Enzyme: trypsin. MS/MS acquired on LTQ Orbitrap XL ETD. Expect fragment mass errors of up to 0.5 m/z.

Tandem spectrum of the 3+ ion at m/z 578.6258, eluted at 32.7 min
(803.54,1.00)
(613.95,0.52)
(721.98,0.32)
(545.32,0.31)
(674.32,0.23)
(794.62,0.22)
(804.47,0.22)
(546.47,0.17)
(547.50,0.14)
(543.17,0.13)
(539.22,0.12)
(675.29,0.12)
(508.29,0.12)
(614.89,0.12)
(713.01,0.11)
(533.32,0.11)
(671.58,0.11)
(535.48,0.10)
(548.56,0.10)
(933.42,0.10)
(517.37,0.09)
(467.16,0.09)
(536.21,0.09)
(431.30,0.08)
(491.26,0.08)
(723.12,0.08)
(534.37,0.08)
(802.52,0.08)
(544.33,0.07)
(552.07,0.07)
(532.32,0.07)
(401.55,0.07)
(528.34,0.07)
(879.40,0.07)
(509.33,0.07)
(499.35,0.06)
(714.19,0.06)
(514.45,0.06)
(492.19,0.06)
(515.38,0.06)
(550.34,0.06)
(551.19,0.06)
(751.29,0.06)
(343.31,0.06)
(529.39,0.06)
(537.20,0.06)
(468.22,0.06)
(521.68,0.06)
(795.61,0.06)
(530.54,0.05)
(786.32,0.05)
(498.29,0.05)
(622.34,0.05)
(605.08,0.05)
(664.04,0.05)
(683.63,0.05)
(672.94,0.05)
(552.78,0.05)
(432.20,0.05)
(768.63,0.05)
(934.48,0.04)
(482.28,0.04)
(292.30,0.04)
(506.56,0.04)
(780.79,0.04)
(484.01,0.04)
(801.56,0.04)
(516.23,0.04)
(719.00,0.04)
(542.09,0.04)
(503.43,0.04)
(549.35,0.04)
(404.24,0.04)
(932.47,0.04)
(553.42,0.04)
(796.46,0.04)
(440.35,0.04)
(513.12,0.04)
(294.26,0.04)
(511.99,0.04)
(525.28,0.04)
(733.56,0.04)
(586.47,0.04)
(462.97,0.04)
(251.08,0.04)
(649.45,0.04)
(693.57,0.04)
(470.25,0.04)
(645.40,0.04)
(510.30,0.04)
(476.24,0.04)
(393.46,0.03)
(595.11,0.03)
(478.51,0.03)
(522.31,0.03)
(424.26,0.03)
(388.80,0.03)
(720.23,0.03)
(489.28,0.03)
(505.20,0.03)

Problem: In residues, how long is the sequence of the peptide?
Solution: A total of 14 residues.

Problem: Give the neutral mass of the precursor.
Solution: First m/z − 1.00728, then × 3: 1732.856 Da.

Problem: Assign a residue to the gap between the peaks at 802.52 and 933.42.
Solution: Difference 130.90, in line with methionine (M) (residue mass 131.04).

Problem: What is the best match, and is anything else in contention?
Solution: KYTDHGVMKELQER
Match probability: 99%

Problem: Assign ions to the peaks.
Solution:
mz,ion
545.32,y4
674.32,y5
802.52,y6
933.42,y7
613.95,y10++
671.58,y11++
721.98,y12++
803.54,y13++
508.29,b4
932.47,b8
713.01,y12-H2O++
794.62,y13-H2O++
491.26,b4-NH3
467.16,y7++ or b8++
536.21,y13+++ or y9-H2O++
675.29,y5 isotope
934.48,y7 isotope